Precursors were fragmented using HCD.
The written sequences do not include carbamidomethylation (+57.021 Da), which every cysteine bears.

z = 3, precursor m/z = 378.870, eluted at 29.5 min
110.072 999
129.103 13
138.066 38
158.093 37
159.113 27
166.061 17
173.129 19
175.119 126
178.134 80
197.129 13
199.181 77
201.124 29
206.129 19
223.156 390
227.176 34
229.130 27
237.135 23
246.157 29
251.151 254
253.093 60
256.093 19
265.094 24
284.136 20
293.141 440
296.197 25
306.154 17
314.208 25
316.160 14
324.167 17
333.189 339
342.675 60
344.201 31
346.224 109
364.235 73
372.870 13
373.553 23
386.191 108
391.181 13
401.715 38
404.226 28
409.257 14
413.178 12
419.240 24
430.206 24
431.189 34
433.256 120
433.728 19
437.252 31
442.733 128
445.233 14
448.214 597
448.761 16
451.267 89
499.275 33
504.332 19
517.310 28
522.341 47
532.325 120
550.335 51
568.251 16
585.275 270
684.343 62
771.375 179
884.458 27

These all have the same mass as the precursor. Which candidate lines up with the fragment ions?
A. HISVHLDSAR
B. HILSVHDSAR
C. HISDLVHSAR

(B)
Looking at matched b and y ions, we get 12 for A, 20 for B and 9 for C.

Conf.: very likely, 90%
Assignments:
110.072  Imm-H
158.093  y1-NH3
173.129  LS-CO internal
175.119  y1
199.181  IL-CO internal
201.124  LS internal
223.156  a2
227.176  IL internal
229.130  y2-NH3
237.135  VH internal
246.157  y2
251.151  b2
253.093  HD internal
284.136  y5-H2O^2+
293.141  y5^2+
296.197  ILS-H2O internal
306.154  SVH-H2O internal
314.208  ILS internal
316.160  y3-NH3
324.167  SVH internal
333.189  y3
342.675  y6^2+
344.201  b6^2+
346.224  b3-H2O
364.235  b3
372.870  parent-H2O^3+
386.191  y7^2+
401.715  b7^2+
430.206  y4-H2O
431.189  y4-NH3
433.256  b4-H2O
433.728  y8-H2O^2+
437.252  LSVH internal
442.733  y8^2+
445.233  b8^2+
448.214  y4
451.267  b4
499.275  y9^2+
522.341  a5
532.325  b5-H2O
550.335  b5
568.251  y5-NH3
585.275  y5
684.343  y6
771.375  y7
884.458  y8